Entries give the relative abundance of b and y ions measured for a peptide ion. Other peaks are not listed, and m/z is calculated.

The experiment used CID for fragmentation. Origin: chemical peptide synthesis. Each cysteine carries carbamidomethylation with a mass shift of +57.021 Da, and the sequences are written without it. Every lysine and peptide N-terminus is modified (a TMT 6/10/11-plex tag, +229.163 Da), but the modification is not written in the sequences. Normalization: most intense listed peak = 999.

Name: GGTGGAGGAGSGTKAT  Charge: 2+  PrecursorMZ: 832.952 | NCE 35
mz[287.192]=30 b1
mz[344.213]=30 b2
mz[445.261]=80 b3
mz[502.282]=70 b4
mz[548.361]=80 y3
mz[559.304]=120 b5
mz[630.341]=160 b6
mz[649.408]=50 y4
mz[661.349]=10 y14++
mz[687.362]=100 b7
mz[706.430]=130 y5
mz[737.904]=969 b14++
mz[744.384]=130 b8
mz[773.423]=999 b15++
mz[793.462]=150 y6
mz[815.421]=340 b9
mz[850.483]=180 y7
mz[872.442]=80 b10
mz[921.520]=70 y8
mz[959.474]=80 b11
mz[978.542]=100 y9
mz[1016.496]=50 b12
mz[1035.563]=240 y10
mz[1106.600]=70 y11
mz[1117.544]=70 b13
mz[1163.622]=70 y12
mz[1220.643]=100 y13
mz[1321.691]=30 y14
mz[1378.712]=40 y15

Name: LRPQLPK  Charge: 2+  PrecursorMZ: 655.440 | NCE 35
mz[343.254]=160 b1
mz[362.737]=20 b4++
mz[376.276]=160 y1
mz[419.279]=10 b5++
mz[467.805]=60 b6++
mz[473.328]=969 y2
mz[484.316]=90 y6++
mz[499.355]=509 b2
mz[586.413]=150 y3
mz[596.408]=20 b3
mz[714.471]=20 y4
mz[724.467]=120 b4
mz[811.524]=999 y5
mz[837.551]=290 b5
mz[934.604]=50 b6
mz[967.625]=50 y6

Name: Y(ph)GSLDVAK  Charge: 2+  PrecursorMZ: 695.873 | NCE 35
mz[376.276]=230 y1
mz[447.313]=200 y2
mz[473.200]=60 b1
mz[530.221]=40 b2
mz[546.381]=829 y3
mz[617.253]=150 b3
mz[661.408]=130 y4
mz[730.337]=70 b4
mz[774.492]=80 y5
mz[845.364]=999 b5
mz[861.524]=50 y6
mz[918.546]=130 y7
mz[944.433]=180 b6
mz[1015.470]=210 b7

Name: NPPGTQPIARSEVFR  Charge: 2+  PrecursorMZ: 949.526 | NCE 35
mz[344.213]=240 b1
mz[421.256]=148 y3
mz[441.266]=92 b2
mz[550.298]=37 y4
mz[631.364]=37 b10++
mz[637.330]=74 y5
mz[652.359]=19 y11++
mz[696.388]=55 b5
mz[729.397]=19 y13++
mz[739.402]=166 b12++
mz[777.923]=999 y14++
mz[788.936]=74 b13++
mz[793.432]=37 y6
mz[824.446]=74 b6
mz[862.470]=278 b14++
mz[864.469]=55 y7
mz[1034.583]=37 b8
mz[1074.605]=74 y9
mz[1105.620]=37 b9
mz[1202.664]=37 y10
mz[1261.721]=37 b10
mz[1348.753]=37 b11
mz[1457.786]=19 y13
mz[1477.796]=148 b12
mz[1554.839]=130 y14
mz[1576.865]=19 b13
mz[1723.933]=148 b14

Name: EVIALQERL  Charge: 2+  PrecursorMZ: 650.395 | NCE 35
mz[288.203]=226 y2
mz[329.698]=200 y5++
mz[359.213]=519 b1
mz[365.216]=27 y6++
mz[417.246]=40 y3
mz[458.281]=480 b2
mz[545.304]=133 y4
mz[571.365]=853 b3
mz[584.848]=999 b8++
mz[642.402]=666 b4
mz[658.388]=107 y5
mz[729.425]=440 y6
mz[755.486]=573 b5
mz[842.509]=493 y7
mz[883.545]=373 b6
mz[941.578]=506 y8
mz[1012.588]=360 b7

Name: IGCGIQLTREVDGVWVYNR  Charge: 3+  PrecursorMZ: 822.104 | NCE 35
mz[343.254]=44 b1
mz[400.276]=11 b2
mz[452.225]=22 y3
mz[504.749]=22 y8++
mz[551.294]=33 y4
mz[560.306]=22 b3
mz[614.855]=44 b9++
mz[617.328]=33 b4
mz[618.804]=33 y10++
mz[679.377]=55 b10++
mz[696.855]=22 y11++
mz[728.911]=88 b11++
mz[730.412]=77 b5
mz[737.373]=110 y5
mz[747.378]=44 y12++
mz[786.424]=999 b12++
mz[803.920]=461 y13++
mz[814.935]=33 b13++
mz[836.441]=22 y6
mz[858.471]=66 b6
mz[864.469]=132 b14++
mz[867.950]=44 y14++
mz[893.463]=736 y7
mz[924.492]=22 y15++
mz[953.003]=44 y16++
mz[957.509]=143 b15++
mz[971.555]=55 b7
mz[1007.043]=44 b16++
mz[1008.490]=77 y8
mz[1033.018]=22 y17++
mz[1061.529]=121 y18++
mz[1072.602]=11 b8
mz[1088.575]=44 b17++
mz[1107.558]=44 y9
mz[1145.596]=121 b18++
mz[1236.601]=33 y10

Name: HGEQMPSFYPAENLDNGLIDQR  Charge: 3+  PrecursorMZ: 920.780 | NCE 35
mz[303.178]=230 y2
mz[322.690]=40 y5++
mz[341.180]=100 b4++
mz[367.229]=30 b1
mz[406.700]=80 b5++
mz[418.204]=200 y3
mz[424.251]=10 b2
mz[455.226]=50 b6++
mz[498.742]=70 b7++
mz[531.289]=150 y4
mz[553.293]=70 b3
mz[572.276]=260 b8++
mz[579.299]=10 y10++
mz[644.373]=130 y5
mz[653.808]=569 b9++
mz[679.339]=40 y12++
mz[681.352]=150 b4
mz[701.394]=200 y6
mz[702.334]=150 b10++
mz[727.865]=649 y13++
mz[737.853]=100 b11++
mz[802.374]=330 b12++
mz[809.397]=320 y14++
mz[812.392]=719 b5
mz[815.437]=230 y7
mz[859.396]=440 b13++
mz[882.931]=60 y15++
mz[909.445]=70 b6
mz[926.447]=10 y16++
mz[930.464]=420 y8
mz[973.451]=350 b15++
mz[974.974]=280 y17++
mz[996.477]=70 b7
mz[1030.473]=320 b16++
mz[1040.494]=80 y18++
mz[1043.548]=180 y9
mz[1058.983]=220 b17++
mz[1104.523]=40 y19++
mz[1115.526]=579 b18++
mz[1143.545]=330 b8
mz[1157.591]=310 y10
mz[1169.044]=20 y20++
mz[1172.068]=999 b19++
mz[1197.555]=40 y21++
mz[1229.581]=370 b20++
mz[1286.634]=130 y11
mz[1293.610]=190 b21++
mz[1306.609]=949 b9
mz[1357.671]=60 y12
mz[1454.723]=629 y13
mz[1474.699]=30 b11
mz[1603.741]=20 b12
mz[1617.787]=50 y14

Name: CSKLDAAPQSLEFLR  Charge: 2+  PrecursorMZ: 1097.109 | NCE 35
mz[390.201]=20 b1
mz[435.271]=40 y3
mz[564.314]=10 y4
mz[602.842]=20 b7++
mz[677.398]=30 y5
mz[758.913]=40 b10++
mz[764.430]=40 y6
mz[815.455]=40 b11++
mz[834.491]=100 b3
mz[858.996]=20 y13++
mz[879.977]=130 b12++
mz[902.512]=70 y14++
mz[947.575]=100 b4
mz[953.511]=110 b13++
mz[989.541]=270 y8
mz[1010.053]=60 b14++
mz[1060.579]=80 y9
mz[1062.602]=999 b5
mz[1131.616]=869 y10
mz[1133.639]=270 b6
mz[1204.676]=240 b7
mz[1246.643]=110 y11
mz[1359.727]=50 y12
mz[1429.787]=20 b9
mz[1758.946]=40 b12
mz[1804.017]=20 y14
mz[1906.014]=10 b13

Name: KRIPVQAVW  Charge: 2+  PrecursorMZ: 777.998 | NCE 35
mz[304.166]=10 y2
mz[477.337]=20 b4++
mz[484.787]=20 y8++
mz[503.261]=20 y4
mz[526.871]=70 b5++
mz[587.428]=50 b1
mz[590.900]=539 b6++
mz[602.330]=30 y5
mz[626.419]=999 b7++
mz[675.953]=809 b8++
mz[699.382]=110 y6
mz[743.529]=110 b2
mz[812.466]=30 y7
mz[856.613]=80 b3
mz[968.568]=50 y8
mz[1052.734]=50 b5
mz[1180.793]=30 b6
mz[1251.830]=40 b7
mz[1350.899]=10 b8

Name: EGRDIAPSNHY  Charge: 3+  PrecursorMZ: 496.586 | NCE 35
mz[182.081]=70 y1
mz[286.671]=20 b3++
mz[309.138]=10 y5++
mz[319.140]=50 y2
mz[344.656]=80 y6++
mz[359.213]=60 b1
mz[400.727]=20 b5++
mz[416.234]=20 b2
mz[433.183]=10 y3
mz[436.245]=999 b6++
mz[458.712]=10 y8++
mz[484.772]=260 b7++
mz[528.288]=40 b8++
mz[536.762]=90 y9++
mz[565.273]=90 y10++
mz[572.335]=20 b3
mz[585.309]=679 b9++
mz[617.268]=30 y5
mz[653.839]=440 b10++
mz[688.305]=10 y6
mz[801.389]=10 y7

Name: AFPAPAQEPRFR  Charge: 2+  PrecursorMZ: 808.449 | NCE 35
mz[301.207]=298 b1
mz[322.187]=53 y2
mz[448.276]=614 b2
mz[500.770]=53 y8++
mz[545.328]=53 b3
mz[575.341]=929 y4
mz[584.815]=158 y10++
mz[616.366]=315 b4
mz[647.859]=105 b10++
mz[658.349]=210 y11++
mz[704.384]=35 y5
mz[713.418]=18 b5
mz[721.393]=140 b11++
mz[784.456]=70 b6
mz[832.442]=18 y6
mz[912.514]=105 b7
mz[1000.532]=193 y8
mz[1041.557]=999 b8
mz[1071.569]=35 y9
mz[1168.622]=473 y10
mz[1294.711]=53 b10
mz[1315.691]=70 y11
mz[1441.779]=88 b11